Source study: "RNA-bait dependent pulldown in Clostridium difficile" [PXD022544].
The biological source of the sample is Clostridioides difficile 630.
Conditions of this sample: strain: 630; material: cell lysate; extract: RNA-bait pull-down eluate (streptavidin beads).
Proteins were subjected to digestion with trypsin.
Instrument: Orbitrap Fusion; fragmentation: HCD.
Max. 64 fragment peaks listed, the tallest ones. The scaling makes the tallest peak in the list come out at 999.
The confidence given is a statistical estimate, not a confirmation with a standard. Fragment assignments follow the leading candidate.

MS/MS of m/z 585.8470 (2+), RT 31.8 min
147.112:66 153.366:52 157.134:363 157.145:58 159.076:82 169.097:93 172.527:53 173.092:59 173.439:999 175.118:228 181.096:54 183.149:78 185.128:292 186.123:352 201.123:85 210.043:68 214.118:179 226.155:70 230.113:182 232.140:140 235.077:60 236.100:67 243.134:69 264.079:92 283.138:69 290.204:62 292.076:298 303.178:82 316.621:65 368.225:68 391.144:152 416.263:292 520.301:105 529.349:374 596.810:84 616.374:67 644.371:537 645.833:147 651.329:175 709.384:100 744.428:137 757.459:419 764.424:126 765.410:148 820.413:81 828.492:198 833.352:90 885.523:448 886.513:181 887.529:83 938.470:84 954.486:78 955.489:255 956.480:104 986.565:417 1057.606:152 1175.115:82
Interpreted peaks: 644.37 [y6] | 885.52 [y9] | 757.46 [y7] | 986.57 [y10] | 529.35 [y5] | 157.13 [a2] | 185.13 [b2] | 416.26 [y4] | 175.12 [y1] | 828.49 [y8] | 230.11 [internal ATG] | 1057.61 [y11] | 232.14 [y2] | 520.30 [y11-18^2+] | 159.08 [internal TG] | 173.09 [internal AT]
Peptide: LATGALDLALGR, secure
Mods: none
Formula: C51H91N15O16
Theoretical neutral mass: 1169.6768 Da
Precursor mass error: +2.2 ppm
Intensity explained: 45%
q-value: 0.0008
Protein match: Cyclic-di-AMP phosphodiesterase (CD630_36590, Q181R1)
Position in protein: 293-304
Protein's organism: Clostridioides difficile
Observed mass: 1169.679 Da